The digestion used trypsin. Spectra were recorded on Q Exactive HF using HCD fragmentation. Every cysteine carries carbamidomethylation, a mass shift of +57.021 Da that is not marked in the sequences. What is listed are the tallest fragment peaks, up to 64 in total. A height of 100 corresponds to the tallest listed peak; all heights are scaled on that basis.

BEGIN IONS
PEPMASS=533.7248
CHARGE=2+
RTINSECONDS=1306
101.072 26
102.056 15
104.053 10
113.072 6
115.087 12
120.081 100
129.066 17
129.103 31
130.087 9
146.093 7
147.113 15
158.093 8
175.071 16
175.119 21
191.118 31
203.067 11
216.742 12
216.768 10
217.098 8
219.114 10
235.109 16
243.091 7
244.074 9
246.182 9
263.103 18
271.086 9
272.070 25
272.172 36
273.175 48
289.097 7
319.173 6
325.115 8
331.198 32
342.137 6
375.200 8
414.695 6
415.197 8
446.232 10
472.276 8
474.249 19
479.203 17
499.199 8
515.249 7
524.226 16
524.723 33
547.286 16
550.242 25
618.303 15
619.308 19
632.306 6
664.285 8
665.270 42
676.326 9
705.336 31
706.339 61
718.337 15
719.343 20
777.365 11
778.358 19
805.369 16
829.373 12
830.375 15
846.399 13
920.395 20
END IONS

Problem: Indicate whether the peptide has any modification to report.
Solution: Yes, it bears deamidation on N4.

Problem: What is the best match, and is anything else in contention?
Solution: QCLN[+0.9840]ACSGR
Chance of being right: 0.99

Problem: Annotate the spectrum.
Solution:
m/z 101.07: a1
m/z 158.09: y1-NH3
m/z 175.12: y1
m/z 271.09: b2-H2O
m/z 272.07: b2-NH3
m/z 289.10: b2
m/z 319.17: y3
m/z 479.20: y4
m/z 499.20: b4-H2O
m/z 524.72: p-H2O^2+
m/z 550.24: y5
m/z 665.27: y6
m/z 778.36: y7

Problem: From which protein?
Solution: Tenascin-R (TNR, Q92752), residues 296 to 304.

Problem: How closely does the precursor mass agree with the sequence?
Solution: With a calculated m/z of 533.7239, the error comes to +1.8 ppm.

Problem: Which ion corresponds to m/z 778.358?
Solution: At m/z 778.358 the ion is y7, which denotes the last 7 residues (LNACSGR), charge 1+.